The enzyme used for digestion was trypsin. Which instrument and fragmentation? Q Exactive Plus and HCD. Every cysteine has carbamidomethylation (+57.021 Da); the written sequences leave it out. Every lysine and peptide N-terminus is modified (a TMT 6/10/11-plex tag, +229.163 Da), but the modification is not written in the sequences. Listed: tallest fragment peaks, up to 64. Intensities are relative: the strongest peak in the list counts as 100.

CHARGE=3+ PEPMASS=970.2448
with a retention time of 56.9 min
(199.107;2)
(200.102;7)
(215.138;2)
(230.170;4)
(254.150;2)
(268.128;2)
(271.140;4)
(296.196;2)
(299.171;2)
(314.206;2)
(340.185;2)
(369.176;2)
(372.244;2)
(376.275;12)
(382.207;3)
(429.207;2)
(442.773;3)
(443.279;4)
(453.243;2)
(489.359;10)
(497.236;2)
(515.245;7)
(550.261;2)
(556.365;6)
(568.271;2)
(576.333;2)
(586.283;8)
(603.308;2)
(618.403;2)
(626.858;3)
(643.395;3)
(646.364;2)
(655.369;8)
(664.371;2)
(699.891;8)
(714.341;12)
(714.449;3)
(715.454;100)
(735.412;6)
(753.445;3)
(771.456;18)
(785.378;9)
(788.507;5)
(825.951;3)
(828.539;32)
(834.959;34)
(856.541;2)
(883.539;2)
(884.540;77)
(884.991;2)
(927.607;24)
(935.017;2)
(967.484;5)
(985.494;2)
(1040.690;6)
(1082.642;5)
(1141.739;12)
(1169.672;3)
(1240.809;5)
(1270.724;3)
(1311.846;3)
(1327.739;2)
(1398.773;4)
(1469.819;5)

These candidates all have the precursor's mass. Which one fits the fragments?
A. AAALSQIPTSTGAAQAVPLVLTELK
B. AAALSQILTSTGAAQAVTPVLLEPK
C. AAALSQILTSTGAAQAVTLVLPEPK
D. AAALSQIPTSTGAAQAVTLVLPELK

Option D. Matched b and y ion counts: 18 for A, 10 for B, 7 for C and 22 for D.

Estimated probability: 99%
Peak assignments: 199.11 [internal PT], 200.10 [internal AQ], 215.14 [internal TL], 230.17 [intact tag], 271.14 [internal AAQ], 296.20 [internal VTL-18], 299.17 [internal QAV], 314.21 [internal VTL], 340.19 [internal LPE], 372.24 [b2], 376.28 [y1], 443.28 [b3], 489.36 [y2], 515.25 [internal PTSTGA], 556.37 [b4], 618.40 [y3], 643.40 [b5], 715.45 [y4], 753.45 [b6-18], 771.46 [b6], 828.54 [y5], 856.54 [a7], 884.54 [b7], 927.61 [y6], 1040.69 [y7], 1082.64 [b9], 1141.74 [y8], 1169.67 [b10], 1240.81 [y9], 1270.72 [b11], 1311.85 [y10], 1327.74 [b12], 1398.77 [b13], 1469.82 [b14]